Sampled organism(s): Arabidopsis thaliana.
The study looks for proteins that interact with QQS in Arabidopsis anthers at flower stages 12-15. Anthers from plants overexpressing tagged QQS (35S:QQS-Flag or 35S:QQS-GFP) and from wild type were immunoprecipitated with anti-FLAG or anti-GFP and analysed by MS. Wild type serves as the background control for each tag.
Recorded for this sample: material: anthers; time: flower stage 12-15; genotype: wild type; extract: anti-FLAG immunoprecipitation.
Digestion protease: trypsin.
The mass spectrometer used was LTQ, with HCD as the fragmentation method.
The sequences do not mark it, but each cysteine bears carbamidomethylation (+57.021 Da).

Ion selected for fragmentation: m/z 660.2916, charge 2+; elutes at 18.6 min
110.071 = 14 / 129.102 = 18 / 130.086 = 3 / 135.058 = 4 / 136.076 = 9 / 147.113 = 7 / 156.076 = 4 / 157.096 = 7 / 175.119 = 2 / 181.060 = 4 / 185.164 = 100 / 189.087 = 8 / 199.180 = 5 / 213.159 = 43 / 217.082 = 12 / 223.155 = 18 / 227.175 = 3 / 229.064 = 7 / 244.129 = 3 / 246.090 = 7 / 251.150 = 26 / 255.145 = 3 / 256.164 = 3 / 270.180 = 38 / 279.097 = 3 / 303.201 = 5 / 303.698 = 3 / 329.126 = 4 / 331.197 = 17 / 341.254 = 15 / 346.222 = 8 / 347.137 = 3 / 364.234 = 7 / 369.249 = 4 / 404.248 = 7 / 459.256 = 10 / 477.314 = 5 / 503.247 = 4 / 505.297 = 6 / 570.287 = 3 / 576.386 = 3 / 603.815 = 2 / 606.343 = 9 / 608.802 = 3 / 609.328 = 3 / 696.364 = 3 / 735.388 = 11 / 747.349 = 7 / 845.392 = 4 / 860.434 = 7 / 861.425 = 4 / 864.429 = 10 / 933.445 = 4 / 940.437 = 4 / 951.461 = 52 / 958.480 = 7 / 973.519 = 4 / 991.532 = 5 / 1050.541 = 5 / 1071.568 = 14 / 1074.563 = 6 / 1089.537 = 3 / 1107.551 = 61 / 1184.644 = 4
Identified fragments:
110.071	immonium H
217.082	b2
136.076	immonium Y
189.087	a2
156.076	y1
940.437	y9
255.145	y2
609.328	y6
696.364	y7
Candidate peptides:
  SEYDESGPSIVH (confidence 60%)
Neutral mass: 1318.569 Da